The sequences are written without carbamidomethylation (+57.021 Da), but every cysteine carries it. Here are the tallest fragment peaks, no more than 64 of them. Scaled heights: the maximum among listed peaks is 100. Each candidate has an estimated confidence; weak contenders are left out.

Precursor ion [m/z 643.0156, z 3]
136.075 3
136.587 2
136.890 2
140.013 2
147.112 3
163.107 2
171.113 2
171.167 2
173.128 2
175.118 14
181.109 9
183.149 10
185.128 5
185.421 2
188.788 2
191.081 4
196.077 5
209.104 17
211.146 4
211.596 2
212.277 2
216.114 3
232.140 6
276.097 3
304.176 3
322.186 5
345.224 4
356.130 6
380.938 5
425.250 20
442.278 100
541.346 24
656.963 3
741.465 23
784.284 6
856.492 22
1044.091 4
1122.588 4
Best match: EPM(ox)QTGIKAVDSLVPIGR, very likely, 90%
Modifications: oxidation on M3
Explained intensity: 70%
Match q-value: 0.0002
Precursor neutral mass: 1926.025 Da
What each peak is: 171.113 internal GI, 175.118 y1, 183.149 internal PI-CO, 211.146 internal PI, 232.140 y2, 345.224 y3, 356.130 b3-H2O, 425.250 y4-NH3, 442.278 y4, 541.346 y5, 741.465 y7, 856.492 y8

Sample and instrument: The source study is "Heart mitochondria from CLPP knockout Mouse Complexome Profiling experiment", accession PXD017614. Species sampled: Mus musculus. Sample details: material: heart mitochondria; extract: digitonin, BN-PAGE gel slices. The peptides come from proteins digested with trypsin. Which instrument? Q Exactive. Fragment peaks have been charge-reduced to 1+ wherever their charge could be determined.